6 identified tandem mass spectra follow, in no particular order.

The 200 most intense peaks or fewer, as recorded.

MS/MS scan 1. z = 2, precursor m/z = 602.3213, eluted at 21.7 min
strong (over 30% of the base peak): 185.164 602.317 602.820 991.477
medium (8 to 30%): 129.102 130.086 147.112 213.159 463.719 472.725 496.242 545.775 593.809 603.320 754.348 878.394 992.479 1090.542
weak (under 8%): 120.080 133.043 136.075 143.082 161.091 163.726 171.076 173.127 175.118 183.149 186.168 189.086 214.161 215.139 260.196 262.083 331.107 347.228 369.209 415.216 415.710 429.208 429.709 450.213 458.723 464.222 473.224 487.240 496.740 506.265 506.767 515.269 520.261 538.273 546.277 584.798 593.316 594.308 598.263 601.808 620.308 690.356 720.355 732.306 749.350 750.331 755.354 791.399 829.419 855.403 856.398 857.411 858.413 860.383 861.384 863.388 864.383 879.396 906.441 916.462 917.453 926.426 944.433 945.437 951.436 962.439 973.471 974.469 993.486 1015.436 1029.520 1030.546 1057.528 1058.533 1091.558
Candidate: LVLEENHSIK with a sodium ion in place of a proton (+21.982 Da); the site is not settled, probability 90%
What each peak is:
- 147.11: y1
- 260.20: y2
- 347.23: y3
- 749.35: y6
- 878.39: y7
- 991.48: y8
- 496.24: y8(2+)
- 1090.54: y9
- 545.78: y9(2+)
- 213.16: b2
- 720.36: b6
- 857.41: b7
- 429.21: b7(2+)
- 944.43: b8
- 472.73: b8(2+)
- 1057.53: b9
- 129.10: y1-H2O
- 130.09: y1-NH3
- 860.38: y7-H2O
- 973.47: y8-H2O
- 487.24: y8-H2O(2+)
- 926.43: b8-H2O
- 463.72: b8-H2O(2+)
- 520.26: b9-H2O(2+)
- 185.16: a2
- 829.42: a7
- 593.32: parent-H2O(2+)
- 593.81: parent-NH3(2+)
- 602.32: parent(2+)
- 186.17: a2 M+1
- 214.16: b2 M+1
- 429.71: b7(2+) M+1
- 464.22: b8-H2O(2+) M+1
- 473.22: b8(2+) M+1
- 496.74: y8(2+) M+1
- 546.28: y9(2+) M+1
- 594.31: parent-NH3(2+) M+1
- 602.82: parent(2+) M+1
- 603.32: parent(2+) M+2
- 858.41: b7 M+1
- 879.40: y7 M+1
- 945.44: b8 M+1
- 974.47: y8-H2O M+1
- 992.48: y8 M+1
- 993.49: y8 M+2
- 1058.53: b9 M+1

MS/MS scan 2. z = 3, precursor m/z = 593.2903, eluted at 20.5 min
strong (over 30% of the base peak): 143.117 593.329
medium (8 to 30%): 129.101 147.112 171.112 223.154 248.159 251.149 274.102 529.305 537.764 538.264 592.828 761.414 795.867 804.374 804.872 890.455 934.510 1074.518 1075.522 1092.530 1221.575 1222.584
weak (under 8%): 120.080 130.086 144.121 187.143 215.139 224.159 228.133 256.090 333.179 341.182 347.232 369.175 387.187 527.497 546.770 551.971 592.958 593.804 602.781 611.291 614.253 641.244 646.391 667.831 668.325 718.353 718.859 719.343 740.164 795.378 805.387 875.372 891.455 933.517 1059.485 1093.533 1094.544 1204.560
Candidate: AVGDTIEW(+15.99)EDGKNVTK, probability 90%
Calculated mass: 1776.8530 Da
Bonds covered: 12 of 15
What each peak is:
- 147.11: y1
- 248.16: y2
- 347.23: y3
- 646.39: y6
- 761.41: y7
- 890.46: y8
- 1092.53: y9
- 546.77: y9(2+)
- 1221.58: y10
- 611.29: y10(2+)
- 667.83: y11(2+)
- 718.35: y12(2+)
- 804.37: y14(2+)
- 171.11: b2
- 228.13: b3
- 129.10: y1-H2O
- 130.09: y1-NH3
- 1074.52: y9-H2O
- 537.76: y9-H2O(2+)
- 1204.56: y10-NH3
- 602.78: y10-NH3(2+)
- 795.38: y14-H2O(2+)
- 795.87: y14-NH3(2+)
- 668.33: b7-H2O
- 143.12: a2
- 187.14: int TI-CO
- 215.14: int TI
- 256.09: int GDT-H2O
- 274.10: int GDT
- 387.19: int GDTI
- 144.12: a2 M+1
- 538.26: y9-H2O(2+) M+1
- 718.86: y12(2+) M+1
- 804.87: y14(2+) M+1
- 891.46: y8 M+1
- 1075.52: y9-H2O M+1
- 1093.53: y9 M+1
- 1094.54: y9 M+2
- 1222.58: y10 M+1

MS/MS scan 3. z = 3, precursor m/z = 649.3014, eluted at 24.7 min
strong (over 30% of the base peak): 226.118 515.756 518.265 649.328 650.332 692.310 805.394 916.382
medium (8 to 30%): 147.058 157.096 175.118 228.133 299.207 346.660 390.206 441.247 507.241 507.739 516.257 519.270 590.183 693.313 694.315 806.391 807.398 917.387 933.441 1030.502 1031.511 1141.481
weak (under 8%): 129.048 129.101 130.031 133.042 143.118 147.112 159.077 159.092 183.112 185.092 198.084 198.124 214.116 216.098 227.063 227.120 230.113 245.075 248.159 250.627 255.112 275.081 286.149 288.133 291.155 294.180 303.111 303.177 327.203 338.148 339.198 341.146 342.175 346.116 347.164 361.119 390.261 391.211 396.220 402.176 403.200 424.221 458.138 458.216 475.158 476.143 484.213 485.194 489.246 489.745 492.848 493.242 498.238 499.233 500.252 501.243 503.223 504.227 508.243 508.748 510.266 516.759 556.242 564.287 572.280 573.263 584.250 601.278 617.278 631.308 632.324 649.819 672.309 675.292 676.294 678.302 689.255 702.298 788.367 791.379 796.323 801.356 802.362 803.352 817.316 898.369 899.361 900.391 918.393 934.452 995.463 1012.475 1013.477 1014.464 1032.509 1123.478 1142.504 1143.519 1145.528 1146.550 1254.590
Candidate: VGAVNC(+57.02)AEDPQLC(+71.04)QSQR, probability 90%
Calculated mass: 1944.8782 Da
Bonds covered: 15 of 16
What each peak is:
- 175.12: y1
- 303.18: y2
- 390.21: y3
- 518.27: y4
- 692.31: y5
- 346.66: y5(2+)
- 805.39: y6
- 403.20: y6(2+)
- 933.44: y7
- 1030.50: y8
- 515.76: y8(2+)
- 1145.53: y9
- 573.26: y9(2+)
- 157.10: b2
- 228.13: b3
- 327.20: b4
- 441.25: b5
- 601.28: b6
- 672.31: b7
- 801.36: b8
- 916.38: b9
- 1141.48: b11
- 1254.59: b12
- 286.15: y2-NH3
- 500.25: y4-H2O
- 501.24: y4-NH3
- 250.63: y4-H2O(2+)
- 675.29: y5-NH3
- 338.15: y5-NH3(2+)
- 788.37: y6-NH3
- 458.22: y7-H2O(2+)
- 1013.48: y8-NH3
- 507.24: y8-NH3(2+)
- 424.22: b5-NH3
- 584.25: b6-NH3
- 898.37: b9-H2O
- 899.36: b9-NH3
- 1123.48: b11-H2O
- 129.10: a2
- 299.21: a4
- 198.08: int QS-H2O
- 198.12: int PQ-CO
- 214.12: int VN
- 216.10: int QS
- 226.12: int PQ
- 227.06: int ED-H2O
- 245.08: int ED
- 275.08: int NC(+57.02)
- 303.11: int C(+71.04)Q
- 339.20: int PQL
- 341.15: int DPQ
- 342.18: int GAVN
- 346.12: int NC(+57.02)A
- 475.16: int NC(+57.02)AE
- 476.14: int C(+57.02)AED
- 503.22: int LC(+71.04)QS
- 133.04: imm C(cam)
- 227.12: int PQ M+1
- 347.16: y5(2+) M+1
- 391.21: y3 M+1
- 507.74: y8-NH3(2+) M+1
- 508.24: y8-NH3(2+) M+2
- 508.75: y8-NH3(2+) M+3
- 516.26: y8(2+) M+1
- 516.76: y8(2+) M+2
- 519.27: y4 M+1
- 676.29: y5-NH3 M+1
- 693.31: y5 M+1
- 694.32: y5 M+2
- 802.36: b8 M+1
- 806.39: y6 M+1
- 807.40: y6 M+2
- 917.39: b9 M+1
- 918.39: b9 M+2
- 934.45: y7 M+1
- 1031.51: y8 M+1
- 1032.51: y8 M+2

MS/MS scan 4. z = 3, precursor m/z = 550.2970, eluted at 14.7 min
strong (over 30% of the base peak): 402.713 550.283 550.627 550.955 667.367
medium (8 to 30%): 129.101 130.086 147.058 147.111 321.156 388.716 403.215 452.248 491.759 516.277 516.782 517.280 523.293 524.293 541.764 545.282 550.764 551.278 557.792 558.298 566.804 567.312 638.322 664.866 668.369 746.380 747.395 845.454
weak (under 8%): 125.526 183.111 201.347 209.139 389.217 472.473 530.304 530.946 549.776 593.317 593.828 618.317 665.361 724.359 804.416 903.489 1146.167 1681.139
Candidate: RPYIHHVQTPVC(+71.04)K, probability 90%
Calculated mass: 1647.8668 Da
Bonds covered: 8 of 12
What each peak is:
- 147.11: y1
- 321.16: y2
- 618.32: y5
- 746.38: y6
- 845.45: y7
- 491.76: y8(2+)
- 530.30: b4
- 667.37: b5
- 804.42: b6
- 402.71: b6(2+)
- 903.49: b7
- 452.25: b7(2+)
- 516.28: b8(2+)
- 566.80: b9(2+)
- 664.87: b11(2+)
- 129.10: y1-H2O
- 130.09: y1-NH3
- 557.79: b9-H2O(2+)
- 403.22: b6(2+) M+1
- 516.78: b8(2+) M+1
- 558.30: b9-H2O(2+) M+1
- 668.37: b5 M+1

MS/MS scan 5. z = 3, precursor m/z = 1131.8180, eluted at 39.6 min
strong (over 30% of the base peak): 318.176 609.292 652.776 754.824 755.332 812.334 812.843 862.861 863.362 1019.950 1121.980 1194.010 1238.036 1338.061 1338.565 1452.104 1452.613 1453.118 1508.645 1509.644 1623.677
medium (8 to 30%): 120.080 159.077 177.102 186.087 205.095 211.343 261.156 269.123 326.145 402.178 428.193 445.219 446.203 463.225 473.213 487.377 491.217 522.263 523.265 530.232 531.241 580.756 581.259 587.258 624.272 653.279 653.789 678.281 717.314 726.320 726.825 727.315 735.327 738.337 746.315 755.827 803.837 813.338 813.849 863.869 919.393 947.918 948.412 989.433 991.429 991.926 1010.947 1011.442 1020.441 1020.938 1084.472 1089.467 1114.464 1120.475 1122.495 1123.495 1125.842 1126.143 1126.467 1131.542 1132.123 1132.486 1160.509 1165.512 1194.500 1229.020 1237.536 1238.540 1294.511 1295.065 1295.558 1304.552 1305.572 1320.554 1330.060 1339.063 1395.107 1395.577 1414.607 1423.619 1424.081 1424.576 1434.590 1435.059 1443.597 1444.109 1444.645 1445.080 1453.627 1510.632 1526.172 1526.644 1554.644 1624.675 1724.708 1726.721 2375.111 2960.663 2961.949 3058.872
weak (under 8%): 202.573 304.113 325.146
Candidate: AGGTGFGGNSNSGSGFGSGLTN(+0.98)GFGSGNNHESGFGGGK, probability 99%
Calculated mass: 3392.4315 Da
Bonds covered: 26 of 37
What each peak is:
- 261.16: y3
- 318.18: y4
- 522.26: y6
- 609.29: y7
- 738.34: y8
- 989.43: y10
- 1160.51: y12
- 580.76: y12(2+)
- 624.27: y13(2+)
- 1304.55: y14
- 652.78: y14(2+)
- 726.32: y15(2+)
- 1508.65: y16
- 754.82: y16(2+)
- 1623.68: y17
- 812.33: y17(2+)
- 1724.71: y18
- 862.86: y18(2+)
- 919.39: y19(2+)
- 947.92: y20(2+)
- 991.43: y21(2+)
- 1019.95: y22(2+)
- 1121.98: y24(2+)
- 1165.51: y25(2+)
- 1194.01: y26(2+)
- 1237.54: y27(2+)
- 1338.06: y29(2+)
- 1395.11: y30(2+)
- 1423.62: y31(2+)
- 1452.10: y32(2+)
- 186.09: b3
- 491.22: b6
- 1434.59: y15-NH3
- 717.31: y15-H2O(2+)
- 746.32: y16-NH3(2+)
- 803.84: y17-NH3(2+)
- 1010.95: y22-H2O(2+)
- 1084.47: y23-H2O(2+)
- 1229.02: y27-NH3(2+)
- 1414.61: y31-H2O(2+)
- 1443.60: y32-NH3(2+)
- 269.12: b4-H2O
- 326.15: b5-H2O
- 473.21: b6-H2O
- 530.23: b7-H2O
- 587.26: b8-H2O
- 1395.58: b17-NH3
- 463.23: a6
- 1126.14: parent-NH3(3+)
- 159.08: int GT
- 177.10: int GF-CO
- 205.10: int GF
- 120.08: imm F
- 523.27: y6 M+1
- 581.26: y12(2+) M+1
- 653.28: y14(2+) M+1
- 726.83: y15(2+) M+1
- 755.33: y16(2+) M+1
- 755.83: y16(2+) M+2
- 812.84: y17(2+) M+1
- 813.34: y17(2+) M+2
- 863.36: y18(2+) M+1
- 863.87: y18(2+) M+2
- 948.41: y20(2+) M+1
- 991.93: y21(2+) M+1
- 1011.44: y22-H2O(2+) M+1
- 1126.47: parent-NH3(3+) M+1
- 1238.04: y27(2+) M+1
- 1238.54: y27(2+) M+2
- 1338.57: y29(2+) M+1
- 1339.06: y29(2+) M+2
- 1444.11: y32-NH3(2+) M+1
- 1452.61: y32(2+) M+1
- 1453.12: y32(2+) M+2
- 1453.63: y32(2+) M+3
- 1509.64: y16 M+1
- 1624.68: y17 M+1

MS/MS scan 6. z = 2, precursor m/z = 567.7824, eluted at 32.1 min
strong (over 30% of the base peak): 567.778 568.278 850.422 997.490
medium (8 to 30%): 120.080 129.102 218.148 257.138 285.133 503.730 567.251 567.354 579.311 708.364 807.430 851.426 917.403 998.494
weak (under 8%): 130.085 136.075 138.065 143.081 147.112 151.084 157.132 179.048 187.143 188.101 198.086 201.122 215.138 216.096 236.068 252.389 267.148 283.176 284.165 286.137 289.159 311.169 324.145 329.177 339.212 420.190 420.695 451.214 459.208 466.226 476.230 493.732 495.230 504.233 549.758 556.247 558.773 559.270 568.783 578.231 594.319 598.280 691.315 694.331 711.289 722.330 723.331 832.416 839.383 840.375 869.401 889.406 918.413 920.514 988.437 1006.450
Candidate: HFGVDIPEAK + a sodium ion in place of a proton (+21.982 Da) (site open), probability 90%
What each peak is:
- 147.11: y1
- 218.15: y2
- 466.23: y4
- 579.31: y5
- 694.33: y6
- 850.42: y8
- 997.49: y9
- 285.13: b2
- 556.25: b5
- 917.40: b8
- 459.21: b8(2+)
- 988.44: b9
- 129.10: y1-H2O
- 130.09: y1-NH3
- 201.12: y2-NH3
- 832.42: y8-H2O
- 324.15: b3-H2O
- 257.14: a2
- 889.41: a8
- 558.77: parent-H2O(2+)
- 567.78: parent(2+)
- 120.08: imm F
- 286.14: b2 M+1
- 559.27: parent-H2O(2+) M+1
- 568.28: parent(2+) M+1
- 568.78: parent(2+) M+2
- 851.43: y8 M+1
- 918.41: b8 M+1
- 998.49: y9 M+1

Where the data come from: The specimen is from Caenorhabditis elegans. The sample: material: embryos; treatment: heat stress (26 °C); extract: GFP-Trap immunoprecipitation. The digesting enzyme was trypsin. For these measurements the instrument was Orbitrap Exploris 480 and fragmentation was done by HCD.